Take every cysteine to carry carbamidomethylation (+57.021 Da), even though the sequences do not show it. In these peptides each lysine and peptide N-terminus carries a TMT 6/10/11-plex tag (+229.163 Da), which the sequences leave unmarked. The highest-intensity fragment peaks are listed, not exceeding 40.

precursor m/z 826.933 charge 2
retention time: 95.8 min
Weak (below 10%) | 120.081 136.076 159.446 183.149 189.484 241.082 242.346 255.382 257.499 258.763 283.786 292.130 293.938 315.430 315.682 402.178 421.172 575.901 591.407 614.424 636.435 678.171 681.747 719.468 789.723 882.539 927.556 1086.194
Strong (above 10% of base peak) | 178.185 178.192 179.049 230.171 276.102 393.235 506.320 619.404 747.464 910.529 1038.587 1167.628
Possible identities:
  YLLQYQEPIPC | confident, 99%
PTMs: only the fixed ones
Elemental formula: C74[13C]4H118N15[15N]O21S
Share of listed intensity explained: 74%
Cleavages seen: 9 of 10
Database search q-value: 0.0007
Source protein: Proteasome subunit alpha type-4 (PSMA4, P25789)
Precursor neutral mass: 1651.851 Da
Cleavage: one end was not made by the enzyme
Order not fixed by the main ion series: P8-I9
Fragment matches:
136.076 → imm Y
179.049 → y1+
230.171 → intact tag
276.102 → y2+
292.130 → int. QY
393.235 → b1+
421.172 → int. YQE
506.320 → b2+
591.407 → a3+
619.404 → b3+
719.468 → a4+
747.464 → b4+
882.539 → a5+
910.529 → b5+
1038.587 → b6+
1167.628 → b7+

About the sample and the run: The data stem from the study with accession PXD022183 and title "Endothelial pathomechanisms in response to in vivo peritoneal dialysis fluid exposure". The material is from Homo sapiens. Proteolysis was carried out with trypsin. MS/MS on Q Exactive, fragmentation by HCD.